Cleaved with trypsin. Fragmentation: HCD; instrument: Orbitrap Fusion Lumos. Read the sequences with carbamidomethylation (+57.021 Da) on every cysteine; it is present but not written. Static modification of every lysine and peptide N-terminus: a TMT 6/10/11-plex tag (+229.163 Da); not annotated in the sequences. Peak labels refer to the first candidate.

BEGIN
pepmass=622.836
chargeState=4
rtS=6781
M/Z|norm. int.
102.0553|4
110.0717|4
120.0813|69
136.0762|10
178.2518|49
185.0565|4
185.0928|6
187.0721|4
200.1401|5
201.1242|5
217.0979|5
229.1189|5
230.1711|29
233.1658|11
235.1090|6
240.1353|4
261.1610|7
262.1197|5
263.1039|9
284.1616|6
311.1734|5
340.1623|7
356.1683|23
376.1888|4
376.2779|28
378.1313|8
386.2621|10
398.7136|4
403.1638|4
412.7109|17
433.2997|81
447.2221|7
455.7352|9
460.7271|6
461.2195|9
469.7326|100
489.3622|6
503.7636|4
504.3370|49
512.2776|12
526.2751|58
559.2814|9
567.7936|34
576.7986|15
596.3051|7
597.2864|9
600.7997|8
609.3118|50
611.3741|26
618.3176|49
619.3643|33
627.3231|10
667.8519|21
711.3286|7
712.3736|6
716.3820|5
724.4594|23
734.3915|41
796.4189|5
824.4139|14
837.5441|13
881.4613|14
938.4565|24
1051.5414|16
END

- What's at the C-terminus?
  Residue: lysine (K).

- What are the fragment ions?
  y_1 +K at 376.2779, y_2 +G at 433.2997, y_3 +A at 504.3370, y_4 +D at 619.3643, y_5 +D at 734.3915, y_6 +F at 881.4613, b_3 +DHD at 597.2864, b_4 +N at 711.3286, b_4^2 at 356.1683, b_5 +L at 824.4139, b_5^2 at 412.7109, b_6 +N at 938.4565, b_6^2 at 469.7326, b_7 +I at 1051.5414, b_7^2 at 526.2751, b_8^2 +T at 576.7986, b_9^2 +T at 627.3231, b_11^2 +VA at 712.3736, y_5-18 at 716.3820, b_6-18^2 at 460.7271, b_6-17^2 at 461.2195, b_8-18^2 at 567.7936, b_9-18^2 at 618.3176, b_10-18^2 at 667.8519, a_5 at 796.4189, DA internal at 187.0721, TV internal at 201.1242, LF-28 internal at 233.1658, FD-28 internal at 235.1090, LF internal at 261.1610, FD internal at 263.1039, LFD internal at 376.1888, FDD internal at 378.1313, imm H at 110.0717, imm F at 120.0813, tag ion at 230.1711

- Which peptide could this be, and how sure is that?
  DHDNLNITTVAALFDDAGK
Posterior probability: 0.99

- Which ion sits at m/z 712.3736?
  That's b_11^2 at m/z 712.3736, in other words the first 11 residues (DHDNLNITTVA), charge 2+.

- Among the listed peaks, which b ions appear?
  b3, b4, b5, b6, b7, b8, b9 and b11.

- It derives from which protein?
  Peptidoglycan-binding LysM (Dhaf_2242, B8FSR2), residues 160 to 178.

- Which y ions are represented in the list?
  y1, y2, y3, y4, y5 and y6.